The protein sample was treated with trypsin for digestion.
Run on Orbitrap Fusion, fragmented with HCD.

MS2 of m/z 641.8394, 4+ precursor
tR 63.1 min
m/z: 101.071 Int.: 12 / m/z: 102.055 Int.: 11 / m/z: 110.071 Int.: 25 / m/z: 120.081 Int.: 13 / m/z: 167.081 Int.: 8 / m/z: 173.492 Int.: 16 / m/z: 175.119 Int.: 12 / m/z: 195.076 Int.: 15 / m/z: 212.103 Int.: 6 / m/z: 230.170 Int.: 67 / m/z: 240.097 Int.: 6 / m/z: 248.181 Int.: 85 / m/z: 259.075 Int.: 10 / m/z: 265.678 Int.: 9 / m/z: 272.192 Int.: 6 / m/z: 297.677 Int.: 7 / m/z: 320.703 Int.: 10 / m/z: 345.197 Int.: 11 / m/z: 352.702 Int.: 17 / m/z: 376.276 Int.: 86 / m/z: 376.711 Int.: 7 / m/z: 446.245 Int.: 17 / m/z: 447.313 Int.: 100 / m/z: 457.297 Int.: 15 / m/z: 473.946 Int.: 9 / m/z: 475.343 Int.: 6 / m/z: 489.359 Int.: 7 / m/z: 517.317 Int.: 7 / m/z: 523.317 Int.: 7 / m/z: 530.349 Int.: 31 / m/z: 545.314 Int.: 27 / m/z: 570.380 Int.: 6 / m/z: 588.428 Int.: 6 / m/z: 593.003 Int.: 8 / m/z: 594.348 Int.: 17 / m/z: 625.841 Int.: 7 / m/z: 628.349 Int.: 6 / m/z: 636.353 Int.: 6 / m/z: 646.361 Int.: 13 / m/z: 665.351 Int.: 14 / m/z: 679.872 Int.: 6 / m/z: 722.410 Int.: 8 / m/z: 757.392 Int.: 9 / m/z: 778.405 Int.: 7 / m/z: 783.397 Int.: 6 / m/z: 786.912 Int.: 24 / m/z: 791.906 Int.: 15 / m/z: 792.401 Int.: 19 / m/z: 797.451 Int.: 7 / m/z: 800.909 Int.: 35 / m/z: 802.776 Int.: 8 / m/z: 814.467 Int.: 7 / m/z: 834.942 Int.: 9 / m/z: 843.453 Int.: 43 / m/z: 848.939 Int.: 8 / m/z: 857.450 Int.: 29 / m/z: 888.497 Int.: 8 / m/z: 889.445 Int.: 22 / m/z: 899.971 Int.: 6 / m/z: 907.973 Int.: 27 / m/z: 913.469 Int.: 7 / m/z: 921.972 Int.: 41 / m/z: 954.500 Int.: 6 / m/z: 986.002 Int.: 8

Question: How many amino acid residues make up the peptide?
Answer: Peptide length = 19 residues.

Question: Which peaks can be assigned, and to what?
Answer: y1 +K(+229.16) (376.276) | y2 +A (447.313) | y3 +M(+15.99) (594.348) | y3++ (297.677) | y4 +Q (722.410) | b1 +(+229.16)-D (345.197) | b2 +T (446.245) | b3 +V (545.314) | b4 +T (646.361) | b6 +QD (889.445) | b10++ (665.351) | b12++ +PS (757.392) | b13++ +S (800.909) | b14++ +L (857.450) | b15++ +E (921.972) | b16++ +Q (986.002) | y3-CH4SO (530.349) | y3-CH4SO++ (265.678) | b4-H2O (628.349) | b13-H2O++ (791.906) | b13-NH3++ (792.401) | b14-NH3++ (848.939) | a3 (517.317) | parent-CH4SO++++ (625.841) | imm. Q (101.071) | imm. E (102.055) | tag ion (230.170)

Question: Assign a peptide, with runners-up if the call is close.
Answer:
#1 (+229.16)-DTVTQDNGIRPSSLEQM(+15.99)AK(+229.16) [0.99]

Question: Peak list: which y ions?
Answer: y1, y2, y3 and y4.